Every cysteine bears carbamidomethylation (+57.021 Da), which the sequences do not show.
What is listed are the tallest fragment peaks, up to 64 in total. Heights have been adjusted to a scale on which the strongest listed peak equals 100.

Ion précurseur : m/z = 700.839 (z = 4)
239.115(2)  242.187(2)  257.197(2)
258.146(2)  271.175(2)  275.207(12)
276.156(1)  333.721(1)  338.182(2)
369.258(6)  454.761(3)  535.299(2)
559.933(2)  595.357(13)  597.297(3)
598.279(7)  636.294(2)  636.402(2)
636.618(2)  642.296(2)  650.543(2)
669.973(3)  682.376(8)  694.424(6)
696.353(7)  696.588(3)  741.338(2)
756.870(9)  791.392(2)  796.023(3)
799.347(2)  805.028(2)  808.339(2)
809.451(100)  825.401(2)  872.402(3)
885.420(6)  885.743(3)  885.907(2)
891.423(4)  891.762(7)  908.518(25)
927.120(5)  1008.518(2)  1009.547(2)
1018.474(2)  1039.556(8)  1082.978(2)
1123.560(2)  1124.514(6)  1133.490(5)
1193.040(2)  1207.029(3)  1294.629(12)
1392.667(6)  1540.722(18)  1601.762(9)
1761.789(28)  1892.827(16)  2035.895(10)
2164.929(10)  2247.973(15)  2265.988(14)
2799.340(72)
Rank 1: no peptide assigned
Observed mass: 2799.327 Da

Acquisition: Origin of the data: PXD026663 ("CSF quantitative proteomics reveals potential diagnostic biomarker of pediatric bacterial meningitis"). In terms of species, the sample is from Homo sapiens. Label-free proteomics of cerebrospinal fluid from children with bacterial meningitis, viral meningitis and non-infected hospital controls. The aim is to find proteins that distinguish bacterial meningitis from the other groups as diagnostic biomarkers. Recorded for this sample: material: cerebrospinal fluid. The protease used was trypsin. Mass spectrometer used: Q Exactive. Multiply charged fragments may be listed at their singly charged m/z, since the data were charge-deconvoluted.